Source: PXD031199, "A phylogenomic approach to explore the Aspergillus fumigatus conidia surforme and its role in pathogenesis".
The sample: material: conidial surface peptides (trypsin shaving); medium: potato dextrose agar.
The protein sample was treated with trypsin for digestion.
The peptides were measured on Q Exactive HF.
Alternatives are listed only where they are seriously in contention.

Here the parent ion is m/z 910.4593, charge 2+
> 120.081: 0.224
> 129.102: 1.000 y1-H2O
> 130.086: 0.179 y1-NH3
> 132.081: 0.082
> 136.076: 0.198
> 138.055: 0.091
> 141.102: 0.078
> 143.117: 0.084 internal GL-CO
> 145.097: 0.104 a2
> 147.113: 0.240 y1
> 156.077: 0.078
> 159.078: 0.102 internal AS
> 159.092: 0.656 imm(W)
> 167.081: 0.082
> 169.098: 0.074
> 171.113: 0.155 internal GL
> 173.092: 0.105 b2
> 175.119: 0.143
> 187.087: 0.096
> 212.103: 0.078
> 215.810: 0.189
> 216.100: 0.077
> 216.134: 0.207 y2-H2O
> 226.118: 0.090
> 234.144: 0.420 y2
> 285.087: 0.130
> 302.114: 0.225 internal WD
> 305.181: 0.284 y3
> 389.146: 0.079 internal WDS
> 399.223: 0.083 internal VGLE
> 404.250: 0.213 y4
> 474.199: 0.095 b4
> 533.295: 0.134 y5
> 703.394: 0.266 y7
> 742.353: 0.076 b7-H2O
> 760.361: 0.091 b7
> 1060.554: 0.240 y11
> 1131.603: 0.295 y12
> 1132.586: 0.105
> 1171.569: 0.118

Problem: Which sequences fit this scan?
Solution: ATWDSKAGNSVGLEVASK (confidence 99%)

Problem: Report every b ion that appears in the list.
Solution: b2, b4 and b7.

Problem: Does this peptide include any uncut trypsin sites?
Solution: Yes: after K6 (1 in all).

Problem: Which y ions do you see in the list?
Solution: y1, y2, y3, y4, y5, y7, y11 and y12.

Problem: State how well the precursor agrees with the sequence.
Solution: The computed m/z is 910.4629; the error is therefore -3.9 ppm.